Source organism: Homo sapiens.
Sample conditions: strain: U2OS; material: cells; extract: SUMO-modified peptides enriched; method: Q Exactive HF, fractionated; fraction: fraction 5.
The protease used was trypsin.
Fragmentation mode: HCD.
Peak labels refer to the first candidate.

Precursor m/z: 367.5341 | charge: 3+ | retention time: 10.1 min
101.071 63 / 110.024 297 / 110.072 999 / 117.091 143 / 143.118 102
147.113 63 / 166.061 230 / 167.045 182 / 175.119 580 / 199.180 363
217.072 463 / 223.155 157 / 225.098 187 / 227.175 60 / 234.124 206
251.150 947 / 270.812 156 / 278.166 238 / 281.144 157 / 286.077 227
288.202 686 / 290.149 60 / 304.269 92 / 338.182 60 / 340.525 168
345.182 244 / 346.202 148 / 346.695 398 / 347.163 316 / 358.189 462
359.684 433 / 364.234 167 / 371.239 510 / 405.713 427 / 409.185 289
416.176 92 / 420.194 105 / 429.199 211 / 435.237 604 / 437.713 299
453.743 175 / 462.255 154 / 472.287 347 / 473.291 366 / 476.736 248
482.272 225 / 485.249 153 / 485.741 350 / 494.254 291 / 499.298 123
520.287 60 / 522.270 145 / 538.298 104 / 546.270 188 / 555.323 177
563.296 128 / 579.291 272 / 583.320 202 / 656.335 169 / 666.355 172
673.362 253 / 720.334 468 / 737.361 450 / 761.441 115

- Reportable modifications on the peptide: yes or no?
  Yes, it is modified: oxidation on M7.

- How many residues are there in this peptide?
  Peptide length = 9 residues.

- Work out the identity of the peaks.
  Imm-Q	101.071
Imm-H	110.072
y1	175.119
a2	199.180
b2	227.175
y2	288.202
LHS internal	338.182
precursor-CH4SO+++	346.202
b3	364.234
y3-CH4SO	371.239
y7-CH4SO++	405.713
y7-NH3++	429.199
y3	435.237
y7++	437.713
y8-CH4SO++	462.255
y8-H2O++	485.249
y8-NH3++	485.741
y8++	494.254
y4-CH4SO	499.298
b5-H2O	520.287
b5	538.298
y4-NH3	546.270
y4	563.296
b6	666.355
y6-CH4SO	673.362
y6-NH3	720.334
y6	737.361

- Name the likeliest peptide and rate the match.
  LLHSSQM[Oxidation]LR
Confidence: confident

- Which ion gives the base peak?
  The identity of the m/z 110.072 peak is Imm-H: the immonium ion of histidine.

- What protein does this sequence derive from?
  Bromodomain adjacent to zinc finger domain protein 2A (BAZ2A, Q9UIF9), residues 1104 to 1112.

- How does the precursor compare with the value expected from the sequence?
  Theoretical m/z 367.5342; mass error -0.3 ppm.

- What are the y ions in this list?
  y1, y2, y3, y4, y6, y7 and y8.